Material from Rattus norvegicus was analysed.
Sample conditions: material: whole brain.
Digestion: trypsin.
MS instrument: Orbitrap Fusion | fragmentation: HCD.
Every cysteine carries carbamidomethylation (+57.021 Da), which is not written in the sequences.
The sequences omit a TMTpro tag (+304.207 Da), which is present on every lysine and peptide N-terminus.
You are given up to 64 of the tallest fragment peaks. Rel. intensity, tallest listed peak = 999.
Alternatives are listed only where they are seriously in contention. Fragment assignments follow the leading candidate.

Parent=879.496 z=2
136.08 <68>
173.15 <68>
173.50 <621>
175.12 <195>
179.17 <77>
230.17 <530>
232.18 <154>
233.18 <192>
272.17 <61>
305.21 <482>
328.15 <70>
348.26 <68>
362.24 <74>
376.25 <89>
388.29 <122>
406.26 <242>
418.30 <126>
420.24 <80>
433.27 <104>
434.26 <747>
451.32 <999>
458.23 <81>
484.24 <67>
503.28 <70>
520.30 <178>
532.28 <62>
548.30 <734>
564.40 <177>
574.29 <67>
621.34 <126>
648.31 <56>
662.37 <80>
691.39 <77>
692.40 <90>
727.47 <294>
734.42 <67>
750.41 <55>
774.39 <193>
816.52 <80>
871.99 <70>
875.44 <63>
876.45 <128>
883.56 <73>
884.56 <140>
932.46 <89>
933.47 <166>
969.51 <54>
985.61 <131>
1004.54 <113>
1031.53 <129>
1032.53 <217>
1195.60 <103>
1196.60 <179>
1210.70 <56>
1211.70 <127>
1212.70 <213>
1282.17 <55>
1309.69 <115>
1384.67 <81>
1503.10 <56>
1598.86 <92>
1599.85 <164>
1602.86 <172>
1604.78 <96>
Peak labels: {"451.32": "y1", "564.40": "y2", "727.47": "y3", "883.56": "y5", "1210.70": "y8", "434.26": "b1", "548.30": "b2", "774.39": "b4", "875.44": "b5", "932.46": "b6", "1031.53": "b7", "406.26": "a1", "520.30": "a2", "328.15": "PET internal", "484.24": "PETGV internal", "136.08": "imm Y", "305.21": "cleaved tag"}
Rank 1: ENPETGVYIK, 99%
Modifications: only the fixed ones
Intensity explained: 44%
Cleavages seen: 8 of 9
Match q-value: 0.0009
Source protein: Kinesin-like protein KIF3C (Kif3c, O55165)